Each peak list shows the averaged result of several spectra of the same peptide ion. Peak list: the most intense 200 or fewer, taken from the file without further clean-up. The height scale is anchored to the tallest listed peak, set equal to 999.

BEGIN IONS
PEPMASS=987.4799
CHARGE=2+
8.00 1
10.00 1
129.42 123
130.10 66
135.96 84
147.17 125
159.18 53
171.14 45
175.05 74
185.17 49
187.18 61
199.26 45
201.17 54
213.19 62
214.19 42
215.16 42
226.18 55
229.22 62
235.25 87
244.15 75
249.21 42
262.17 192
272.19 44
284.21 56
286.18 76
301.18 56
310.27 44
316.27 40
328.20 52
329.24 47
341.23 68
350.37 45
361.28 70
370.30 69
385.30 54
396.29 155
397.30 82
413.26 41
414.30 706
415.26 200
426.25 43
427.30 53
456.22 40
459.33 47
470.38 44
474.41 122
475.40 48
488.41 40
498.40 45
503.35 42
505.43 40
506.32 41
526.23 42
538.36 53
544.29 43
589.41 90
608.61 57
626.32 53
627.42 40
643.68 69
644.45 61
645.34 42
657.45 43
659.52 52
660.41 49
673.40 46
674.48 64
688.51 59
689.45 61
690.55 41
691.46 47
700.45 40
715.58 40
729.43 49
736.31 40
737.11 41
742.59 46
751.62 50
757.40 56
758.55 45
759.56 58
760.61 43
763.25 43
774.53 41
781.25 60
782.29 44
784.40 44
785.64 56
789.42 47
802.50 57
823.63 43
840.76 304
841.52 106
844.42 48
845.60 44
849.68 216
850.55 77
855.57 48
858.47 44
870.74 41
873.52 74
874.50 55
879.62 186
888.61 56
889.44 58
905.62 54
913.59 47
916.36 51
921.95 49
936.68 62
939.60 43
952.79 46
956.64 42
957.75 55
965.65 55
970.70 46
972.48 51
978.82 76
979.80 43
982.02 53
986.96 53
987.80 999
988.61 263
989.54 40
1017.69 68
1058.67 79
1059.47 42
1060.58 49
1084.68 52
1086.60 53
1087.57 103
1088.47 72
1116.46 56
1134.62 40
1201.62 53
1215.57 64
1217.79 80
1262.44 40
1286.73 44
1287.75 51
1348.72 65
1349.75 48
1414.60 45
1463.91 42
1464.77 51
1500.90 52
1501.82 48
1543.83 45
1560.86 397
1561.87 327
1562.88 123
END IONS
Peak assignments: [(147.17, "y_1 +K"), (262.17, "y_2 +D"), (361.28, "y_3 +V"), (474.41, "y_4 +L"), (589.41, "y_5 +D"), (688.51, "y_6 +V"), (759.56, "y_7 +A"), (888.61, "y_8 +E"), (1017.69, "y_9 +E"), (1217.79, "y_11 +TV"), (1348.72, "y_12 +M"), (1560.86, "y_14 +PD"), (781.25, "y_14^2"), (849.68, "y_15^2 +H"), (414.30, "b_3 +LYH"), (626.32, "b_5 +PD"), (757.40, "b_6 +M"), (858.47, "b_7 +T"), (1086.60, "b_9 +VE"), (1215.57, "b_10 +E"), (1286.73, "b_11 +A"), (1500.90, "b_13 +VD"), (130.10, "y_1-NH3"), (244.15, "y_2-H2O"), (1543.83, "y_14-NH3"), (840.76, "y_15-H2O^2"), (396.29, "b_3-H2O"), (939.60, "b_8-H2O"), (249.21, "a_2"), (729.43, "a_6"), (978.82, "precursor-H2O^2"), (415.26, "b_3 13C"), (475.40, "y_4 13C"), (1349.75, "y_12 13C"), (1501.82, "b_13 13C"), (1561.87, "y_14 13C")]
Top hit: LYHPDMTVEEAVDLVDK
Est. probability: 99%
Other contenders: -
Modifications: none; Calculated mass: 1972.9452 Da; Explained intensity: 37%; Order taken from the database: L1-Y2, P4-D5

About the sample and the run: Sample origin: Zea mays. The technique used to fragment the peptides was HCD. Fragments were measured at unit resolution, so match them within 0.5 m/z.